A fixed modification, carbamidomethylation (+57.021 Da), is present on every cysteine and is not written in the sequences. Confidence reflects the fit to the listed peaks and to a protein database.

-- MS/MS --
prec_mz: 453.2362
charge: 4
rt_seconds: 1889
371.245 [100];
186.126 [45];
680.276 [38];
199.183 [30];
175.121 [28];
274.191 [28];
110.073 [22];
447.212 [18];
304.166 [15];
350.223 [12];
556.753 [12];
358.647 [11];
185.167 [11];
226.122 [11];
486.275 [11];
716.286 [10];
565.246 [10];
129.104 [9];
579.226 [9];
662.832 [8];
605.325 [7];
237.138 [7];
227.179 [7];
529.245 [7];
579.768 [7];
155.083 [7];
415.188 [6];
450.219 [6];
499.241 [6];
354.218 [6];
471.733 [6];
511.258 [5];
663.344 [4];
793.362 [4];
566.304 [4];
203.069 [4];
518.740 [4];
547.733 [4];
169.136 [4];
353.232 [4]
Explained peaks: 110.073 (imm(H)), 175.121 (y1), 185.167 (a2), 186.126 (y3++), 203.069 (internal-SD), 237.138 (internal-VH), 274.191 (y2), 350.223 (b3), 353.232 (y3-H2O), 354.218 (y3-NH3), 371.245 (y3), 486.275 (y4), 566.304 (b5), 662.832 (b12++)
Interpretation: IVHTDEKIASDDDPVR
Estimated confidence: fairly confident
Alternatives: none
Modifications: none | Theoretical neutral mass: 1808.8905 Da | Bond coverage: 6 of 15 | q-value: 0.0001 | Source protein: Phosphate acyltransferase (plsX, A0AAW8R9F9) | Location: 54-69 | Measured neutral mass: 1808.916 Da | Residues the ladder does not order: I1-H3, T4-D5, E6-D12

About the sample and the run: Experimental condition: material: bacterial cells; medium: meat simulation medium; time: exponential growth phase. Cleaved with trypsin. Acquisition: HCD on Q Exactive HF-X.